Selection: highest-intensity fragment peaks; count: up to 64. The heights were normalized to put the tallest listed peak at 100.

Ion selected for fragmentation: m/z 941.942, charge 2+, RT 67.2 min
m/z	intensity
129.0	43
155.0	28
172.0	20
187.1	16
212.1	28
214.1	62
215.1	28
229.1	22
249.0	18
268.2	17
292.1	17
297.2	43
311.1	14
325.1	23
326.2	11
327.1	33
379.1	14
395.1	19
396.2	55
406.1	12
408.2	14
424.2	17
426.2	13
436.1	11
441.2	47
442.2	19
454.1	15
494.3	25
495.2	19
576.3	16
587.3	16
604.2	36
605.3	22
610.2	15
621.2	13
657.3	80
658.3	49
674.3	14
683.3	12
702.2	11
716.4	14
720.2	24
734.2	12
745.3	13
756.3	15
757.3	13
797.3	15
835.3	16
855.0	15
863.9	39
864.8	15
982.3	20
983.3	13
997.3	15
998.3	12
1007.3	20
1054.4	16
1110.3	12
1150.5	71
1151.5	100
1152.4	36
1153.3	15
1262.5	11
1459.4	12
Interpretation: VGPGLGEYQFDKETLDD (confidence 0.90)
Elemental formula: C83H123N19O31
Calculated mass: 1881.8632 Da
Bond coverage: 9 of 16
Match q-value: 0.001
Protein match: Ferritin (A0A913XC47)
Protein's organism: Exaiptasia diaphana
Matched peaks: a2 129.0 | y2 249.0 | b4 311.1 | a5 396.2 | b5-H2O 406.1 | b5 424.2 | b7 610.2 | y6 720.2 | y7 835.3 | y15++ 863.9 | y8 982.3 | y8 isotope 983.3 | y9 1110.3 | y12 1459.4

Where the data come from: In terms of species, the sample is from Exaiptasia diaphana. The study asks how the identity of the dinoflagellate symbiont (native Breviolum minutum versus non-native Symbiodinium microadriaticum or Durusdinium trenchii) shapes the host proteome and metabolome response of the anemone Aiptasia to heat stress. Inoculated anemones were kept at control temperature or ramped to 32 °C, with 5 replicate jars per symbiont and temperature, and the host fraction was analysed. The digestion used trypsin. The instrument was Orbitrap Fusion Lumos, and the fragmentation method was HCD. Expect fragment mass errors of up to 0.5 m/z.